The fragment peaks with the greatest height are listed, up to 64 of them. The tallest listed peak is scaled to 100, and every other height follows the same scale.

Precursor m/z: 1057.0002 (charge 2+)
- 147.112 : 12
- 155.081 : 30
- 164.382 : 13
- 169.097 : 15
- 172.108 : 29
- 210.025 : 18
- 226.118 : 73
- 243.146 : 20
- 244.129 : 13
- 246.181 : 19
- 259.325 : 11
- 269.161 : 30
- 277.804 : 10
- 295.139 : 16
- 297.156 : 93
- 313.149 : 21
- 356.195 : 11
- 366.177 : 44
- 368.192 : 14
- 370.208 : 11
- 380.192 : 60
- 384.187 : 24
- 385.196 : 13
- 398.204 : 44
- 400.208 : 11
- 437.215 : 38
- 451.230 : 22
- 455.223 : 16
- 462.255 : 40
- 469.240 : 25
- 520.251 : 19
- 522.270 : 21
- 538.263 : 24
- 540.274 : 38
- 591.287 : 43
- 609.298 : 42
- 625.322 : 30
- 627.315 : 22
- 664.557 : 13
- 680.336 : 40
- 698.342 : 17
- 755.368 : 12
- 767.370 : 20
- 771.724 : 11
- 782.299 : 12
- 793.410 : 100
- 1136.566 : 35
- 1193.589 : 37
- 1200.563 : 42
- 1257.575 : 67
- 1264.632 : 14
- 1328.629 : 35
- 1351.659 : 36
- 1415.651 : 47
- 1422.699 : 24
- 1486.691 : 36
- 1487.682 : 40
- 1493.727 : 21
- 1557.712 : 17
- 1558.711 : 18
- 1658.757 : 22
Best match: SAPGAATAASAGPYM[Oxidation]PAYSEVK (prob. 99%)
Theoretical neutral mass: 2111.9834 Da | Matched intensity: 71% | Protein's organism: Leishmania tarentolae
Fragment annotation: y1+ 147.112, int. PG 155.081, int. AP 169.097, int. APG 226.118, int. AAT 244.129, y2+ 246.181, b4-H2O+ 295.139, int. APGA 297.156, b4+ 313.149, b5-H2O+ 366.177, b5+ 384.187, int. PGAAT 398.204, b6-H2O+ 437.215, b6+ 455.223, y4+ 462.255, int. PGAATA 469.240, b7-H2O+ 538.263, b8-H2O+ 609.298, y5+ 625.322, b8+ 627.315, b9-H2O+ 680.336, b9+ 698.342, b10-H2O+ 767.370, y7+ 793.410, y10-CH4SO+ 1136.566, y11-CH4SO+ 1193.589, y10+ 1200.563, y11+ 1257.575, y12+ 1328.629, y13+ 1415.651, y14+ 1486.691, y14+ isotope 1487.682, y15-CH4SO+ 1493.727, y15+ 1557.712, y15+ isotope 1558.711, y16+ 1658.757

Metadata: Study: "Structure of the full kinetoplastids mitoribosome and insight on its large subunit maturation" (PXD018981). The study's record names Leishmania tarentolae and Trypanosoma cruzi cruzi. The digesting enzyme was trypsin. Note that the instrument was Q Exactive.